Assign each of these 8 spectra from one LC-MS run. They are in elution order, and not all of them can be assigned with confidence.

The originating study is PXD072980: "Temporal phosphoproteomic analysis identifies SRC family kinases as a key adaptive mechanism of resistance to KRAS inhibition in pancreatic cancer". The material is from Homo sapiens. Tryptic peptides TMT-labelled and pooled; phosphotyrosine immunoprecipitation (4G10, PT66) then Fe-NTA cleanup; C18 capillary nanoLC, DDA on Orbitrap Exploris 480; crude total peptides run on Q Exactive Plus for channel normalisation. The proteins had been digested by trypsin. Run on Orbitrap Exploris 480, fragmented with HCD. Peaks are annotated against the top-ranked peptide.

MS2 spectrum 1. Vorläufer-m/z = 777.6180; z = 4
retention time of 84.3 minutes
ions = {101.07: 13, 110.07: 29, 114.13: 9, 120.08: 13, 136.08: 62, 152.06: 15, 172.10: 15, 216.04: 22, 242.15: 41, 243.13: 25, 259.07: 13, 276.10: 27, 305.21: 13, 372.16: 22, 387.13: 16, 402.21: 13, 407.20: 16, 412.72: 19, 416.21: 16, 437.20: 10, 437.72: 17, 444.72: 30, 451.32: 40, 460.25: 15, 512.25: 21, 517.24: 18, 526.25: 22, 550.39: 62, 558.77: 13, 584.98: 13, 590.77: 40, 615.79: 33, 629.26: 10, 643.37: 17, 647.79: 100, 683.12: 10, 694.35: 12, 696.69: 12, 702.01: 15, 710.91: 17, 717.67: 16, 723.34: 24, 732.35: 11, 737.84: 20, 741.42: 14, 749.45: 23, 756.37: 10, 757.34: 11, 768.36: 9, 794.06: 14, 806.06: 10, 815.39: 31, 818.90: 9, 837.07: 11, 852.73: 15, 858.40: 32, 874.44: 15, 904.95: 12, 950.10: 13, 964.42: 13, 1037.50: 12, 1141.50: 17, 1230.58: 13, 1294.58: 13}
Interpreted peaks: y3 +M[Oxidation]QI 407.20; b3 +[TMTpro]-M[Oxidation]QN 694.35; b4^2+ +H 416.21; b5^2+ +G 444.72; b6^2+ +Y 526.25; b7^2+ +E 590.77; b8 +N 1294.58; b8^2+ 647.79; b12^3+ 723.34; b14^3+ +YL 815.39; b15^3+ +E 858.40; b17^3+ +QM[Oxidation] 950.10; y2-H2O 242.15; y2-NH3 243.13; b6-H2O^2+ 517.24; b8-CH4SO 1230.58; b10-H2O^2+ 737.84; int PTY[Phospho]K[TMTpro] 874.44; int PTY[Phospho]K[TMTpro]Y 1037.50; immonium Q 101.07; immonium H 110.07; immonium Y 136.08; immonium Y(ph) 216.04; cleaved tag 305.21
Top hit: [TMTpro]-M[Oxidation]QNHGYENPTY[Phospho]K[TMTpro]YLEQM[Oxidation]QI (confidence 40%); alternatively [TMTpro]-M[Oxidation]QNHGYENPTYK[TMTpro]Y[Phospho]LEQM[Oxidation]QI (confidence 30%); alternatively [TMTpro]-M[Oxidation]QNHGYENPT[Phospho]YK[TMTpro]YLEQM[Oxidation]QI (confidence 30%)
Positional isomers that this scan does not fully resolve.

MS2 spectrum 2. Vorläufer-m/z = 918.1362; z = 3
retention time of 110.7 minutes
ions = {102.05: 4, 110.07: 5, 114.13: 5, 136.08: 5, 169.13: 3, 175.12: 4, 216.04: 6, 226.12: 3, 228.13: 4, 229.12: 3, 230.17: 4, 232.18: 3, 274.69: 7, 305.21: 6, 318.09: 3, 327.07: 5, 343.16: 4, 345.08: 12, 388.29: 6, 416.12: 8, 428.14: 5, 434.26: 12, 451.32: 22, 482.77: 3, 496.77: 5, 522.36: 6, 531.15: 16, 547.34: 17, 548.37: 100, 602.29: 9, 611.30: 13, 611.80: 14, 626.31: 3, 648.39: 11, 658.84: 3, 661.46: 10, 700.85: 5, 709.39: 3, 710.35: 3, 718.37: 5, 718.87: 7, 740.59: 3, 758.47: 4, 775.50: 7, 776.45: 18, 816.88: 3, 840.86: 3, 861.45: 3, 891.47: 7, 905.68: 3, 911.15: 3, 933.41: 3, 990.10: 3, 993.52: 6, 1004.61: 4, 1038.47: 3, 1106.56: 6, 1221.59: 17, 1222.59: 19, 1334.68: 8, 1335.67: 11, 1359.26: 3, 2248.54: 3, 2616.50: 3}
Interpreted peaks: y1 +K[TMTpro] 451.32; y2 +P 548.37; y2^2+ 274.69; y3 +L 661.46; y4 +N 775.50; b1 +[TMTpro]-E 434.26; b2 +I 547.34; b3 +T 648.39; b4 +Q 776.45; b5 +D 891.47; b7 +TN 1106.56; b8 +D 1221.59; b9 +I 1334.68; y4-NH3 758.47; int LN 228.13; int DI 229.12; int TY[Phospho]-H2O 327.07; int NDI 343.16; int TY[Phospho] 345.08; int TY[Phospho]A 416.12; int TY[Phospho]AD 531.15; immonium E 102.05; immonium Y 136.08; immonium Y(ph) 216.04; cleaved tag 305.21; b8 isotope 1222.59; b9 isotope 1335.67
Top hit: [TMTpro]-EITQDTNDITY[Phospho]ADLNLPK[TMTpro] (confidence 98%)
Share of listed intensity explained: 68% | Backbone bonds with an ion: 12 of 17 | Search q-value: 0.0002 | Order not shown by the fragments: T6-N7, T10-L14

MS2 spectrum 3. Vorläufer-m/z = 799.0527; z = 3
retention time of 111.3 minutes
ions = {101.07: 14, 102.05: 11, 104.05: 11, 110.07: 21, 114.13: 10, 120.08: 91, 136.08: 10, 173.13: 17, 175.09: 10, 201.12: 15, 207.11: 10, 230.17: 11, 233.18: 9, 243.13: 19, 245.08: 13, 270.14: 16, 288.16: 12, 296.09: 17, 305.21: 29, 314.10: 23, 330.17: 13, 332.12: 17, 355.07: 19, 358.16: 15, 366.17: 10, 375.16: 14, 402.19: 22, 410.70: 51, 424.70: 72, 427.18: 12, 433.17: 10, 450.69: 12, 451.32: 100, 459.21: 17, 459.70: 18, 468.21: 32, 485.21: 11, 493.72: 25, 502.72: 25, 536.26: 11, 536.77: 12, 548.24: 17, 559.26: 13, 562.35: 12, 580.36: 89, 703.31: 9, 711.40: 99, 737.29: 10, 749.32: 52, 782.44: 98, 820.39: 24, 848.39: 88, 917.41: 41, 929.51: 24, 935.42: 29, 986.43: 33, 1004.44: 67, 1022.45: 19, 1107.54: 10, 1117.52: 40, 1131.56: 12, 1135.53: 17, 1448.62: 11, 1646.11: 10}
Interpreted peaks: y1 +K[TMTpro] 451.32; y2 +E 580.36; y3 +M 711.40; y4 +A 782.44; y5 +F 929.51; y7 +DS 1131.56; b1 +[TMTpro]-Y[Phospho] 548.24; b3 +SN 749.32; b4 +V 848.39; b5 +S 935.42; b6 +S 1022.45; b7 +I 1135.53; y2-H2O 562.35; b5-H2O 917.41; b6-H2O 1004.44; b7-H2O 1117.52; b10-H2O 1448.62; a4 820.39; a7 1107.54; int SI-CO 173.13; int SI 201.12; int IE 243.13; int ED 245.08; int SSI-H2O 270.14; int SSI 288.16; int SIE 330.17; int IED 358.16; immonium E 102.05; immonium M 104.05; immonium F 120.08; immonium Y 136.08; cleaved tag 305.21
Top hit: [TMTpro]-Y[Phospho]SNVSSIEDSFAMEK[TMTpro] (confidence 99%)
Share of listed intensity explained: 66% | Backbone bonds with an ion: 12 of 14 | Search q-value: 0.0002 | Order not shown by the fragments: S2-N3, D9-S10

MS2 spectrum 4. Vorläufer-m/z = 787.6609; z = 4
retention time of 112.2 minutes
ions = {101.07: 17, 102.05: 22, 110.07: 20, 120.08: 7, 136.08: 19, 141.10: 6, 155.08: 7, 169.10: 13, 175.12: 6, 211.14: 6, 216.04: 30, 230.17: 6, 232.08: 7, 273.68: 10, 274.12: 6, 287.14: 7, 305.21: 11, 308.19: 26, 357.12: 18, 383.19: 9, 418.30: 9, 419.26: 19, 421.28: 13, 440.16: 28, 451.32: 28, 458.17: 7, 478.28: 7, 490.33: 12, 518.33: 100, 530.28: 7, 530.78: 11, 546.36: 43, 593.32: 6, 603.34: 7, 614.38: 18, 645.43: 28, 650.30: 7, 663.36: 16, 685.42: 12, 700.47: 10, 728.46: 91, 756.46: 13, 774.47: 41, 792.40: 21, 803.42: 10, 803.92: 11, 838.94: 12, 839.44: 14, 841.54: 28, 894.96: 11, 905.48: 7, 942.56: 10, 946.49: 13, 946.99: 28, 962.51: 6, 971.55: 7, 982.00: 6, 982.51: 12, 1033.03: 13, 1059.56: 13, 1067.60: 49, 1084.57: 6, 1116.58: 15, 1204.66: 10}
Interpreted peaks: y1 +K[TMTpro] 451.32; y2 +Y 614.38; y3 +A 685.42; y4 +A 756.46; y7 +PDV 1067.60; y8 +H 1204.66; y11^2+ +C[Carbamidomethyl]LQ 803.42; y12^2+ +A 838.94; y14^2+ +SQ 946.49; y15^2+ +A 982.00; b1 +[TMTpro]-N 419.26; b2 +V 518.33; b4 +PI 728.46; b5 +L 841.54; b6 +Y[Phospho] 1084.57; a2 490.33; a4 700.47; int PI 211.14; int AC[Carbamidomethyl] 232.08; int C[Carbamidomethyl]L 274.12; int ASQ 287.14; int LY[Phospho] 357.12; int PDVA 383.19; int LY[Phospho]T-H2O 440.16; int LY[Phospho]T 458.17; immonium Q 101.07; immonium H 110.07; immonium Y 136.08; immonium Y(ph) 216.04; cleaved tag 305.21; y11^2+ isotope 803.92; y12^2+ isotope 839.44; y14^2+ isotope 946.99; y15^2+ isotope 982.51
Top hit: [TMTpro]-NVPILY[Phospho]TASQAC[Carbamidomethyl]LQHPDVAAYK[TMTpro] (confidence 99%)
Share of listed intensity explained: 63% | Backbone bonds with an ion: 15 of 21 | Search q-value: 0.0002 | Order not shown by the fragments: P3-I4, S9-Q10, C12-Q14, P16-V18

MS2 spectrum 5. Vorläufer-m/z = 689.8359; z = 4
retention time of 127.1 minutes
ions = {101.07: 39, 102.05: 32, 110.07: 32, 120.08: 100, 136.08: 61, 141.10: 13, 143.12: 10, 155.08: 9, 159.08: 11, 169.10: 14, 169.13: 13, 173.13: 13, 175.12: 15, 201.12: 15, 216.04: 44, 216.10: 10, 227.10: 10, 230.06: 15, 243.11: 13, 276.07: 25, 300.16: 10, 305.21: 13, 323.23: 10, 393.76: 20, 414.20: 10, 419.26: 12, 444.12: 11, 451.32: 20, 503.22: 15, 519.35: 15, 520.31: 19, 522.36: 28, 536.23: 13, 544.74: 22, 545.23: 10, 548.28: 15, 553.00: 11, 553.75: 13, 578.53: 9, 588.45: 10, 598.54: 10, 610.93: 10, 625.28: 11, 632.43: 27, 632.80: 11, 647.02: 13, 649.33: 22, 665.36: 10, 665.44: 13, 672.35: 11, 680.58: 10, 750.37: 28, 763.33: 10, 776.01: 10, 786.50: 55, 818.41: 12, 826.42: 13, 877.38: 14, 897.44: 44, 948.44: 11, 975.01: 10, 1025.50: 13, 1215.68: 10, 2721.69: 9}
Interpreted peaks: y1 +R 175.12; y5 548.28; y6 +T 649.33; y7 +T 750.37; y8 +F 897.44; y9 +Q 1025.50; b1 +[TMTpro]-N 419.26; b2 +T 520.31; b3 +Y[Phospho] 763.33; b4 +N 877.38; int ALD 300.16; immonium Q 101.07; immonium F 120.08; immonium Y 136.08; immonium Y(ph) 216.04; cleaved tag 305.21
Top hit: [TMTpro]-NTY[Phospho]NQTALDIVNQFTTSQASR (confidence 99%)
Share of listed intensity explained: 39% | Backbone bonds with an ion: 10 of 20 | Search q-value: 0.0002 | Order not shown by the fragments: Q5-N12, S17-S20

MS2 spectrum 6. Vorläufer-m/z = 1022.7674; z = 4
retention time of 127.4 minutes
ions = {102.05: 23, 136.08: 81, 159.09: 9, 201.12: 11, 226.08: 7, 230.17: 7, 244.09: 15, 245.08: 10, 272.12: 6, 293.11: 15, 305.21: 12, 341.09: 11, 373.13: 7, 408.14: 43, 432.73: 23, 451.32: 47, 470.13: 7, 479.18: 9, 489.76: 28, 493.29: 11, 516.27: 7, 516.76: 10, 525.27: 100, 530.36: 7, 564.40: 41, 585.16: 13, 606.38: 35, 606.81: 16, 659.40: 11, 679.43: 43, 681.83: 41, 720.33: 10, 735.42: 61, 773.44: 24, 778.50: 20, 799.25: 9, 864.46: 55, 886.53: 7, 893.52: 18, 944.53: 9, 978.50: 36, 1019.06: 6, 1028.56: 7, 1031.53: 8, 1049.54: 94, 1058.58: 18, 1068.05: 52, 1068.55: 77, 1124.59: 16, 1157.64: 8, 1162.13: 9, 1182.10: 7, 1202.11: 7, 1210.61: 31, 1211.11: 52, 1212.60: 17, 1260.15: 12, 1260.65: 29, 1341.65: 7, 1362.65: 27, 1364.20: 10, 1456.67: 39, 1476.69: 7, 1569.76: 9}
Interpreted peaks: y1 +K[TMTpro] 451.32; y2 +L 564.40; y3 +D 679.43; y4 +V 778.50; y5 +D 893.52; y8 +PY[Phospho]E 1362.65; y8^2+ 681.83; y9 +N 1476.69; y12^2+ +PK[TMTpro]E 1068.05; y13^2+ +L 1124.59; y14^2+ +D 1182.10; y15^2+ +G 1210.61; y16^2+ +V 1260.15; b2 +[TMTpro]-ST 493.29; b3 +L 606.38; b4 +E 735.42; b5 +E 864.46; b6 +N 978.50; b7 +A 1049.54; b8 +Y 1212.60; b9 +E 1341.65; b10 +D 1456.67; b11 +I 1569.76; y15-NH3^2+ 1202.11; b7-H2O 1031.53; int EN-H2O 226.08; int EN 244.09; int ED 245.08; int VGD 272.12; int YE 293.11; int PY[Phospho] 341.09; int EEN 373.13; int YED 408.14; int PY[Phospho]E 470.13; int AYED 479.18; int PK[TMTpro] 530.36; int PY[Phospho]ED 585.16; int PK[TMTpro]E 659.40; int PK[TMTpro]EN 773.44; int PY[Phospho]EDVD 799.25; immonium E 102.05; immonium Y 136.08; cleaved tag 305.21; y12^2+ isotope 1068.55; y15^2+ isotope 1211.11; y16^2+ isotope 1260.65
Top hit: [TMTpro]-STLEENAYEDIVGDLPK[TMTpro]ENPY[Phospho]EDVDLK[TMTpro] (confidence 99%)
Share of listed intensity explained: 81% | Backbone bonds with an ion: 21 of 26 | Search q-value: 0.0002 | Order not shown by the fragments: S1-T2, P16-E18, P20-E22

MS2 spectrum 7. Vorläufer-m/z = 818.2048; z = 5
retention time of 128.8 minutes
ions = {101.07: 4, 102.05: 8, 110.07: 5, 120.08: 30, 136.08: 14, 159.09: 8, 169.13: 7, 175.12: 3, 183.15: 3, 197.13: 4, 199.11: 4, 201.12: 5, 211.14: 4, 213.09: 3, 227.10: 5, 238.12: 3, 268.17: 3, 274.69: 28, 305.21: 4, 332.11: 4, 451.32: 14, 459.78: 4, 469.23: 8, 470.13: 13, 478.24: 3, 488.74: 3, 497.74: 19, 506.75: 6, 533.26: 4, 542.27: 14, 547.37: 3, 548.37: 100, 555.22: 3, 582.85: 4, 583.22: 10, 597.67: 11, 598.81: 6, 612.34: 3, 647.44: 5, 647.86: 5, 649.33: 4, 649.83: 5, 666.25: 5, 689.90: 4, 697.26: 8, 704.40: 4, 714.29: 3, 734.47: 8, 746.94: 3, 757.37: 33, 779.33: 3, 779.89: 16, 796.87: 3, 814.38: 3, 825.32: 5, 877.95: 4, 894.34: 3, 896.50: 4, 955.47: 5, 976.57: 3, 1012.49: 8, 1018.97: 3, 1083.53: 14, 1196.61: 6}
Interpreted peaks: y1 +K[TMTpro] 451.32; y2 +P 548.37; y2^2+ 274.69; y3 +V 647.44; y4 +S 734.47; y6 +NQ 976.57; y10^2+ 779.89; y12^2+ +PV 877.95; b4 757.37; b6 +PT 955.47; b7 +G 1012.49; b8 +A 1083.53; b9 +L 1196.61; int PV-CO 169.13; int LP-CO 183.15; int PV 197.13; int PT 199.11; int SI 201.12; int LP 211.14; int DP 213.09; int PE 227.10; int EDS 332.11; int PEY[Phospho] 470.13; int PEY[Phospho]I 583.22; int PVPEY[Phospho] 666.25; int PEY[Phospho]IN 697.26; int PVPEY[Phospho]I 779.33; int PEY[Phospho]INQ 825.32; immonium Q 101.07; immonium E 102.05; immonium F 120.08; immonium Y 136.08; cleaved tag 305.21
Top hit: [TMTpro]-YSSDPTGALTEDSIDDTFLPVPEY[Phospho]INQSVPK[TMTpro] (confidence 90%)
Share of listed intensity explained: 71% | Backbone bonds with an ion: 12 of 30 | Order not shown by the fragments: Y1-D4, P5-T6, T10-L19, P20-V21, P22-I25, N26-Q27

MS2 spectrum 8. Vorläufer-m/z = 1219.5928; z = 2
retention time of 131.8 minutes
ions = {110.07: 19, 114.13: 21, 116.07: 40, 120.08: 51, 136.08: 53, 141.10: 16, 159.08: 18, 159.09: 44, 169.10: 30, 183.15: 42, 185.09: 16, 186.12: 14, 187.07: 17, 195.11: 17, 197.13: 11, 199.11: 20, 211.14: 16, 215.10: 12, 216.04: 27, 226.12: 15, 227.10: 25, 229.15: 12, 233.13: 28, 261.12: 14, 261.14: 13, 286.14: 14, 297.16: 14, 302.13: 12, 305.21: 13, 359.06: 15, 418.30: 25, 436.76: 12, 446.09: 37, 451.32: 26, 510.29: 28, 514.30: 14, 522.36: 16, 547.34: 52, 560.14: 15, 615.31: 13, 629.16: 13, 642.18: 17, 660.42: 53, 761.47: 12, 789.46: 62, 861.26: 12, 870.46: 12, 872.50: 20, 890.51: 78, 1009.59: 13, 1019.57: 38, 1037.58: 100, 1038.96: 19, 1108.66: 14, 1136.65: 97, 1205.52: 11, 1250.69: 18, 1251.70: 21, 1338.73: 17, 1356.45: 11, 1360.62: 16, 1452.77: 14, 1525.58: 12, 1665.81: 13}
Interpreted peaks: y1 +P 116.07; y2 +L 229.15; b1 +[TMTpro]-L 418.30; b2 +E 547.34; b3 +L 660.42; b4 +E 789.46; b5 +T 890.51; b6 +F 1037.58; b7 +V 1136.65; b8 +N 1250.69; y2-H2O 211.14; b5-H2O 872.50; b6-H2O 1019.57; a4 761.47; a6 1009.59; a7 1108.66; int VD 215.10; int DY[Phospho] 359.06; int SDY[Phospho] 446.09; int NSDY[Phospho] 560.14; immonium F 120.08; immonium Y 136.08; immonium Y(ph) 216.04; cleaved tag 305.21; b8 isotope 1251.70
Top hit: [TMTpro]-LELETFVNSNSDY[Phospho]VDVLP (confidence 45%); alternatively [TMTpro]-LELETFVNS[Phospho]NSDYVDVLP (confidence 30%); alternatively [TMTpro]-LELETFVNSNS[Phospho]DYVDVLP (confidence 25%)
Positional isomers that this scan does not fully resolve.